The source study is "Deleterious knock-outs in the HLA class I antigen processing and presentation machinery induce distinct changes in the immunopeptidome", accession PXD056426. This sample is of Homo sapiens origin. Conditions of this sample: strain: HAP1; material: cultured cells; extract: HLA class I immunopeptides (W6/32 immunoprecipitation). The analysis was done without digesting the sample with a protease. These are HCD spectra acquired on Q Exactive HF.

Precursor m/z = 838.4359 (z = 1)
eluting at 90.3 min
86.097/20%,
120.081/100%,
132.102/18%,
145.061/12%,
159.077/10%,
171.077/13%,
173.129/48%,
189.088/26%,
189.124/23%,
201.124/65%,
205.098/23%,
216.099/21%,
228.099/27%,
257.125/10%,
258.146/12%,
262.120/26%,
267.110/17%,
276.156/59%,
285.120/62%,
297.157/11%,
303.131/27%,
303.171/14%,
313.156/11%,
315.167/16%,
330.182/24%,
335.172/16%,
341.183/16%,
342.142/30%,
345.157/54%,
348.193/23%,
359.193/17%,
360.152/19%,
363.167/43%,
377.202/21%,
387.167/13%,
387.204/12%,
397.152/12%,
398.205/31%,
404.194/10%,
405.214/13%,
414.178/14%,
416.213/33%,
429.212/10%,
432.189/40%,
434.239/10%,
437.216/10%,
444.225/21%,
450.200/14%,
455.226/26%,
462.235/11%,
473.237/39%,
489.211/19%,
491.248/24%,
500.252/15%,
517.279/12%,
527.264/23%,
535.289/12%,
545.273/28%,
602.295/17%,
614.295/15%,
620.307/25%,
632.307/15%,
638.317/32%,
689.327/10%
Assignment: SLFGGTSGL
Est. probability: 0.99
Also possible: nothing close
Mods: none
Chemical formula: C37H59N9O13
Calculated mass: 837.4232 Da
Bonds covered: 7 of 8
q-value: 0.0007
Protein: Probable E3 ubiquitin-protein ligase HECTD4 (HECTD4, Q9Y4D8)
Protein positions: 156-164
Measured neutral mass: 837.429 Da
Labelled peaks:
86.097/20% = imm L/I,
120.081/100% = imm F,
132.102/18% = y1+,
145.061/12% = int SG,
159.077/10% = int GT,
171.077/13% = int TS-H2O,
173.129/48% = a2+,
189.088/26% = int TS,
189.124/23% = y2+,
201.124/65% = b2+,
205.098/23% = int FG,
216.099/21% = int GGT,
228.099/27% = none,
257.125/10% = none,
258.146/12% = y3-H2O+,
262.120/26% = int FGG,
267.110/17% = none,
276.156/59% = y3+,
285.120/62% = none,
297.157/11% = none,
303.131/27% = int GGTS,
303.171/14% = none,
313.156/11% = none,
315.167/16% = none,
330.182/24% = none,
335.172/16% = none,
341.183/16% = none,
342.142/30% = none,
345.157/54% = none,
348.193/23% = b3+,
359.193/17% = y4-H2O+,
360.152/19% = none,
363.167/43% = int FGGT,
377.202/21% = y4+,
387.167/13% = none,
387.204/12% = b4-H2O+,
397.152/12% = none,
398.205/31% = none,
404.194/10% = none,
405.214/13% = b4+,
414.178/14% = none,
416.213/33% = y5-H2O+,
429.212/10% = none,
432.189/40% = none,
434.239/10% = a5+,
437.216/10% = none,
444.225/21% = b5-H2O+,
450.200/14% = none,
455.226/26% = none,
462.235/11% = b5+,
473.237/39% = y6-H2O+,
489.211/19% = none,
491.248/24% = y6+,
500.252/15% = none,
517.279/12% = none,
527.264/23% = none,
535.289/12% = none,
545.273/28% = b6-H2O+,
602.295/17% = none,
614.295/15% = none,
620.307/25% = y7-H2O+,
632.307/15% = b7-H2O+,
638.317/32% = y7+,
689.327/10% = b8-H2O+